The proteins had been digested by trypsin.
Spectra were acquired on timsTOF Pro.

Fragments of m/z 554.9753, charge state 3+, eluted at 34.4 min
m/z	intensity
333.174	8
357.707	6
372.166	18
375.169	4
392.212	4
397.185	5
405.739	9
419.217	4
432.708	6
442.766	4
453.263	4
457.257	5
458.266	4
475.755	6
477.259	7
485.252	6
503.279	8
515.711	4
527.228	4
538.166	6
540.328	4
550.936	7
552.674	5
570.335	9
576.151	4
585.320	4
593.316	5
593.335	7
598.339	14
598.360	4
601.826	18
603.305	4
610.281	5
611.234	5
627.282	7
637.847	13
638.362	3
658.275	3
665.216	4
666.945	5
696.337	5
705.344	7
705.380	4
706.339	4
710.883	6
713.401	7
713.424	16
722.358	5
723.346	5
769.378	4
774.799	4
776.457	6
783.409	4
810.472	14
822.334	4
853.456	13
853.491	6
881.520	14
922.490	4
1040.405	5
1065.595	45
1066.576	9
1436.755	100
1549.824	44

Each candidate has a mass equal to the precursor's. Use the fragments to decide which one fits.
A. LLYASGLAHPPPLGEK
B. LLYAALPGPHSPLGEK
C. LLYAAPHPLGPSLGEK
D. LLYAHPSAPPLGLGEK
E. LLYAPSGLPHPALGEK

The answer is D.

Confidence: 99%
Annotation: y3 (333.174), internal YAH (372.166), y8++ (405.739), b9++ (475.755), internal LYAH (485.252), y5 (503.279), a5 (570.335), y12-NH3++ (593.316), b5 (598.339), y6-H2O (598.360), y12++ (601.826), y7 (713.424), y8 (810.472), b8 (853.456), y9 (881.520), y11 (1065.595), y14 (1436.755), y15 (1549.824)